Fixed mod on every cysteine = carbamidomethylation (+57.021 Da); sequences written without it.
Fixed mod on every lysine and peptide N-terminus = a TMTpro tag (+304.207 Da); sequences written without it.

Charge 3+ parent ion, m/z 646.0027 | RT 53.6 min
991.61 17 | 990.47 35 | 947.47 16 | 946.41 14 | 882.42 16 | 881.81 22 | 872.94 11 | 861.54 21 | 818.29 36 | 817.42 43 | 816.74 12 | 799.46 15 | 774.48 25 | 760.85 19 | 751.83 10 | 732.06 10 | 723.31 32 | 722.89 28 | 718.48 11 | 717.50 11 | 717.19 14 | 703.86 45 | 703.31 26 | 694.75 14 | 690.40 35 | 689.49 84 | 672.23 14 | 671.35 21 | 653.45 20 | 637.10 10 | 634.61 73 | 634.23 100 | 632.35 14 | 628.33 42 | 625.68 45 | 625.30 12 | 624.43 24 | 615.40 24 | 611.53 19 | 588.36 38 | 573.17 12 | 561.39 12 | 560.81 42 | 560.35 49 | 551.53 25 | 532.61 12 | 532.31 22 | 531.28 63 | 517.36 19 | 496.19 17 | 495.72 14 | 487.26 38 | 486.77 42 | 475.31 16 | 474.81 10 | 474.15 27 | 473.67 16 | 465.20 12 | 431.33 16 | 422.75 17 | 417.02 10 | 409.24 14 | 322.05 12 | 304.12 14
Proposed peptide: VIAEGSEEQGTGGLER (confidence 99%)
Modifications: only the fixed ones
Formula: C74[13C]7H135N21[15N]2O31
Error: -0.4 ppm
Intensity explained: 42%
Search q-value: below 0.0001
Source protein: Catalyzes the cleavage of p-aminobenzoyl-glutamate to p-aminobenzoate and glutamate, subunit A (KY5_0868, A0A291Q315)
Position in protein: 150-165
Ion assignments: 304.12 = y2; 409.24 = y8²⁺; 473.67 = y9²⁺; 517.36 = b2; 531.28 = y5; 532.31 = y5 isotope; 560.35 = b8²⁺ or a3; 588.36 = b3; 615.40 = b9-H2O²⁺ or y6-NH3; 624.43 = b9²⁺; 632.35 = y6; 671.35 = y7-H2O; 689.49 = y7; 690.40 = y7 isotope; 703.86 = b11²⁺; 717.50 = b4; 732.06 = b12²⁺; 760.85 = b13²⁺; 774.48 = b5; 817.42 = y8; 861.54 = b6; 946.41 = y9; 990.47 = b7; 991.61 = b7 isotope

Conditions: Sample source (organism): Streptomyces formicae. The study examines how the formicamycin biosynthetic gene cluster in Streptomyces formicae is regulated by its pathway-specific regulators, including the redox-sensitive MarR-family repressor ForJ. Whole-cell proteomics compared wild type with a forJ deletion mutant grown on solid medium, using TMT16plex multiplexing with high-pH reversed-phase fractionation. Sample conditions: material: whole-cell biomass; medium: SFM agar; time: 5 days growth. Digestion enzyme: trypsin. Instrument: Orbitrap Eclipse, CID. Fragment m/z values are accurate only to about 0.5.